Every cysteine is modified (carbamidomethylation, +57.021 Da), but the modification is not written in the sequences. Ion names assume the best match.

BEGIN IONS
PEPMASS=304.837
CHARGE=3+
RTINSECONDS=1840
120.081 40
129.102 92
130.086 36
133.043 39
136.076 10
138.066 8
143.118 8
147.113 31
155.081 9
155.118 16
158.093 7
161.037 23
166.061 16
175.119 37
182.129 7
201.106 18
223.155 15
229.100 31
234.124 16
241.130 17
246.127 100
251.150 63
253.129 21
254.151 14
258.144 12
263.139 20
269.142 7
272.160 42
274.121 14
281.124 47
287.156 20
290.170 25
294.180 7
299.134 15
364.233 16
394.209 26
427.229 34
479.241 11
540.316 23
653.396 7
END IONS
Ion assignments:
- y1, 147.11
- y2, 290.17
- y3, 427.23
- y4, 540.32
- y5, 653.40
- y1-H2O, 129.10
- y1-NH3, 130.09
- y2-H2O, 272.16
- Imm-C(cam), 133.04
Possible peptides:
- VCLLHE(+14.02)K: strong, 90%
Modified residues: methylation on E6
Formula: C40H69N11O11S
Calculated mass: 911.4899 Da
Share of listed intensity explained: 33%
Cleavages seen: 5 of 6
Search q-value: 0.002
Order not fixed by the main ion series: V1-C2

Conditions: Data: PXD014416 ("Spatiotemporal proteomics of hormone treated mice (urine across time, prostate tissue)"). Organism(s): Mus musculus. A mouse model of hormone-induced urinary dysfunction (bladder outlet obstruction) was studied by label-free proteomics. Urine was collected from the same mice before and after 2, 4 and 8 weeks of hormone pellet treatment, and prostate tissue from treated and untreated mice was collected after 8 weeks. The sample: material: prostate; treatment: untreated; time: 8 weeks. Digest: trypsin. Acquired on Q Exactive with HCD.